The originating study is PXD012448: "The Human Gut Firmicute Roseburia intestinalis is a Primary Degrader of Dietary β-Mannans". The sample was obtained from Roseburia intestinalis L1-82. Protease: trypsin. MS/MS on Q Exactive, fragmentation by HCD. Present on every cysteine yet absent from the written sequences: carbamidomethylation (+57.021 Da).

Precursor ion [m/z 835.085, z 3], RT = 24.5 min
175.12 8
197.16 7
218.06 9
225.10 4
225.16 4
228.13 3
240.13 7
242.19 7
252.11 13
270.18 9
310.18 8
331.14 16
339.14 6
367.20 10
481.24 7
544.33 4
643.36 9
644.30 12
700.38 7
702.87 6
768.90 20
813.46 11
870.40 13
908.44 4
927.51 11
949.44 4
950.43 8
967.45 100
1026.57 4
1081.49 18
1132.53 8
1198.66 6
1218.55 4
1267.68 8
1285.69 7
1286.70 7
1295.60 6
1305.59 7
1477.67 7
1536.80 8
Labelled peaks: {"218.06": "int GC", "225.10": "int SH", "225.16": "b2-NH3", "228.13": "int IN", "242.19": "b2", "252.11": "int HN", "310.18": "y2", "331.14": "int LGC", "339.14": "int SHN", "367.20": "y3", "481.24": "y4", "643.36": "b6", "644.30": "y5", "700.38": "b7", "702.87": "b14-H2O^2", "768.90": "b15^2", "813.46": "b8", "870.40": "y7", "927.51": "b9", "949.44": "y8-H2O", "950.43": "y8-NH3", "967.45": "y8", "1026.57": "b10", "1081.49": "y9", "1198.66": "b12", "1218.55": "y10", "1267.68": "b13-H2O", "1285.69": "b13", "1286.70": "b13 iso1", "1305.59": "y11", "1477.67": "y13", "1536.80": "b15"}
Top hit: KLGCIAGINVTASHNPPEYNGYK, near certain, 99%
PTMs: only the fixed ones; Molecular formula: C110H171N31O34S; Matched intensity: 87%; Backbone bonds with an ion: 15 of 22; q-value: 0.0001; Residues whose order the peaks leave open: K1-L2, G3-A6, T11-A12, P17-E18, Y22-K23